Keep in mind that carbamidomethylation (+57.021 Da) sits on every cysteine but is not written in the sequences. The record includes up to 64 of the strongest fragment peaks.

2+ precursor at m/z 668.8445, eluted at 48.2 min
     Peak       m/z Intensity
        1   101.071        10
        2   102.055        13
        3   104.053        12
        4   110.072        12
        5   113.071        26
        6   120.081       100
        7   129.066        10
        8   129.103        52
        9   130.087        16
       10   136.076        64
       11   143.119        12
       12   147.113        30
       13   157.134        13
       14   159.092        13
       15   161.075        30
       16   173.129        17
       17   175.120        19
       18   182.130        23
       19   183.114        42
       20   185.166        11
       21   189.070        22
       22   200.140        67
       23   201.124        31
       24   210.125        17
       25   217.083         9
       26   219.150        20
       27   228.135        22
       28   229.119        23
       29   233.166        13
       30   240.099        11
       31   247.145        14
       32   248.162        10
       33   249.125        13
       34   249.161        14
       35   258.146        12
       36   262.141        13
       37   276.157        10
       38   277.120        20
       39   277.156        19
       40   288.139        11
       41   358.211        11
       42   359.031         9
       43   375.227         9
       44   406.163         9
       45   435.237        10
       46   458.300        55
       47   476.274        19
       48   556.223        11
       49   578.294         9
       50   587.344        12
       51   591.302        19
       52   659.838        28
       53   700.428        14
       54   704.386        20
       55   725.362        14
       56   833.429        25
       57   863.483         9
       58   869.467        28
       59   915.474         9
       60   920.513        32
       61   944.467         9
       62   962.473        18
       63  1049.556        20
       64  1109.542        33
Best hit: GMVEGYIEPLTK 99%
Modified residues: none
Formula: C60H97N13O19S
Fragment assignments: 147.113 [y1], 248.162 [y2], 458.300 [y4], 587.344 [y5], 700.428 [y6], 863.483 [y7], 920.513 [y8], 1049.556 [y9], 189.070 [b2], 288.139 [b3], 129.103 [y1-H2O], 130.087 [y1-NH3], 161.075 [a2], 659.838 [prec-H2O++], 102.055 [imm. E], 104.053 [imm. M], 136.076 [imm. Y]
Probable co-eluting peptide: QVFEEIDSLEK, 2+, precursor 668.84. Ions: 228.135 [b2], 276.157 [y2], 476.274 [y4], 591.302 [y5], 704.386 [y6], 833.429 [y7], 962.473 [y8], 1109.542 [y9]

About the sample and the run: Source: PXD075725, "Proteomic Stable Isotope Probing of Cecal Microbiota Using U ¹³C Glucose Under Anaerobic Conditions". Experimental condition: organism: mouse cecal microbiota; treatment: 100% U-13C glucose labelling; medium: deoxygenated M9 medium with 0.3 g/L sodium thioglycolate; setting: anaerobic incubation. Digested with trypsin. MS2 spectra: HCD, acquired on Orbitrap Fusion Lumos.